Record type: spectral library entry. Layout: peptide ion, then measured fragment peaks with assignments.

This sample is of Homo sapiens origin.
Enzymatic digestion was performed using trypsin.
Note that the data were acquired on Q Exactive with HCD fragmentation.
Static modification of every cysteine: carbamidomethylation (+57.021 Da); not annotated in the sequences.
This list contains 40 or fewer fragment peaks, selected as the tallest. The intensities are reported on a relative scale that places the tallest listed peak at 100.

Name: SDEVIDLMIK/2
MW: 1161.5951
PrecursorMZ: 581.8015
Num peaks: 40
115.050 11
120.081 6
129.102 15 y1-H2O
130.086 17 y1-NH3
131.081 9
147.112 26 y1
157.060 41
175.070 43 a2
183.113 6
185.055 6 b2-H2O
185.165 7
201.123 18 internal EV-CO
203.065 97 b2
217.081 7 internal DE-CO
217.136 9
225.839 25
229.118 29 internal EV
245.076 15 internal DE
260.195 23 y2
314.098 10 b3-H2O
328.184 7 internal VID
332.108 88 b3
342.201 22 internal EVI
360.157 8 internal DLM
367.161 6
385.170 12
391.236 17 y3
403.180 7 a4
413.165 7 b4-H2O
431.175 34 b4
473.241 10 internal IDLM
504.320 17 y4
544.261 5 b5
570.305 5
619.346 46 y5
732.429 100 y6
831.500 48 y7
903.423 5
960.539 32 y8
962.532 6
ID confidence: high, 99%

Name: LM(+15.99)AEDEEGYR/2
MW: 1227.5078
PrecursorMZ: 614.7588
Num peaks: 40
110.071 20
112.087 5 Imm-R-NH3
115.086 5
116.070 6
120.080 4
127.086 6
129.102 17
130.086 5
136.075 15 Imm-Y
147.112 6
155.081 8
158.092 12 y1-NH3
169.133 12
175.118 37 y1
180.101 100
191.084 7 internal M(+15.99)A-CO
193.097 5
197.128 15 b2-CH4SO
219.079 5 internal M(+15.99)A
244.099 9
245.076 6 internal ED
261.126 28 b2
312.177 6
332.163 7 b3
354.711 4
395.202 16 y3
411.245 8
524.244 10 y4
558.216 9 y9++
582.760 16 p-CH4SO++
607.316 5
611.365 5
653.287 17 y5
768.312 21 y6
890.456 4
897.355 21 y7
968.392 87 y8
978.364 4
1051.427 6 y9-CH4SO
1115.428 4 y9
ID confidence: high, 99%